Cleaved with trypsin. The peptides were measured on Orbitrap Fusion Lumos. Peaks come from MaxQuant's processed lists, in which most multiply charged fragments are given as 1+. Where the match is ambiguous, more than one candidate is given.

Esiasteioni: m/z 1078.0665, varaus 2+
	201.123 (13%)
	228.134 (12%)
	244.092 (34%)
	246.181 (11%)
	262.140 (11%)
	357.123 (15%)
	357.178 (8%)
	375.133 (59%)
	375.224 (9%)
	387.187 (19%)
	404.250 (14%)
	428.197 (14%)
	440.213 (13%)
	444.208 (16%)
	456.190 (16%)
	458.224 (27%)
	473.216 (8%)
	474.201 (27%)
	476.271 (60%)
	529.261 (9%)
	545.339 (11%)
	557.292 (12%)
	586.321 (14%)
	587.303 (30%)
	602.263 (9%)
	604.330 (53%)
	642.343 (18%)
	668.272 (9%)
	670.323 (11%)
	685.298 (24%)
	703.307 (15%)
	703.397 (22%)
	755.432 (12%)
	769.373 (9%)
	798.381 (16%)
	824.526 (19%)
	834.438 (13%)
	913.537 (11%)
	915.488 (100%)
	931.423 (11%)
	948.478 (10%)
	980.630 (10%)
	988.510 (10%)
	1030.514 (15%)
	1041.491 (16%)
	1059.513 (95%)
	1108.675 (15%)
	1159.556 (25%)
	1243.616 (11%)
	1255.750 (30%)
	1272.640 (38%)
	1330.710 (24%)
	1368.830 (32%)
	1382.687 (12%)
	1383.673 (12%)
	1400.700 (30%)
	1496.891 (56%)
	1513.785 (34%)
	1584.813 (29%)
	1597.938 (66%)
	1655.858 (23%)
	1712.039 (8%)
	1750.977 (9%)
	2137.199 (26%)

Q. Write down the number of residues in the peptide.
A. The peptide is 20 residues long.

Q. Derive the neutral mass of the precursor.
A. That works out to 2154.118 Da: (m/z − 1.00728) × 2.

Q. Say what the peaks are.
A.
y4: 545.339
y8: 915.488
y9 +D: 1030.514
y10 +E: 1159.556
y11 +I: 1272.640
y12 +Q: 1400.700
y13 +L: 1513.785
y14 +A: 1584.813
y15 +A: 1655.858
b2 +LS: 201.123
b4 +DA: 387.187
b7 +LAA: 642.343
b8 +L: 755.432
y12-H2O: 1382.687
y12-NH3: 1383.673

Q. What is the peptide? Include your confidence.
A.
1) LSDALAALQIEDPSADELRK - 99%